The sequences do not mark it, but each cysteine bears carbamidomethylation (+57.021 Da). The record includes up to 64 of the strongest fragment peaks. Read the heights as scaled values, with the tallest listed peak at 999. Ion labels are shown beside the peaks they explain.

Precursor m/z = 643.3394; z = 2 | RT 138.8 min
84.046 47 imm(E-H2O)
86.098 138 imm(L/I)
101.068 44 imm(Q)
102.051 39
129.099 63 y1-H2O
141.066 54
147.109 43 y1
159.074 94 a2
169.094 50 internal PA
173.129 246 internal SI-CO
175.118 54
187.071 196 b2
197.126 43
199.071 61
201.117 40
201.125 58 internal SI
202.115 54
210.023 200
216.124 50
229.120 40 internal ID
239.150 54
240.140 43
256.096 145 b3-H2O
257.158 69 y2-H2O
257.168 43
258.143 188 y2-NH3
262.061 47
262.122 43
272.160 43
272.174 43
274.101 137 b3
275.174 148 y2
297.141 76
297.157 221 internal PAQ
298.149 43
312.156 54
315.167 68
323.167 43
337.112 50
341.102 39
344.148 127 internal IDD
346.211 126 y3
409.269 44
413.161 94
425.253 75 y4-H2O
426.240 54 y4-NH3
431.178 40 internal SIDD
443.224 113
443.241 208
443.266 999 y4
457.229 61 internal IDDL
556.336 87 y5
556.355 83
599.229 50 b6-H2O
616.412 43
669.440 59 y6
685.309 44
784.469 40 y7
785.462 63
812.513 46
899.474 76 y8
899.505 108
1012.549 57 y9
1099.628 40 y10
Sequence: GESIDDLIPAQK - 99%
Mods: none
Elemental formula: C55H92N14O21
Calculated monoisotopic mass: 1284.6561 Da
Backbone bonds with an ion: 10 of 11
Neutral mass: 1284.664 Da
Stretches of unproven order: G1-E2

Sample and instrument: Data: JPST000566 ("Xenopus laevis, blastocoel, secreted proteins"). Biological source: Xenopus laevis. Proteome analysis of blastocoel fluid from Xenopus laevis embryos to identify secreted proteins, using sensitive nanoLC-MS/MS with miniaturized spray columns. enzyme=trypsin.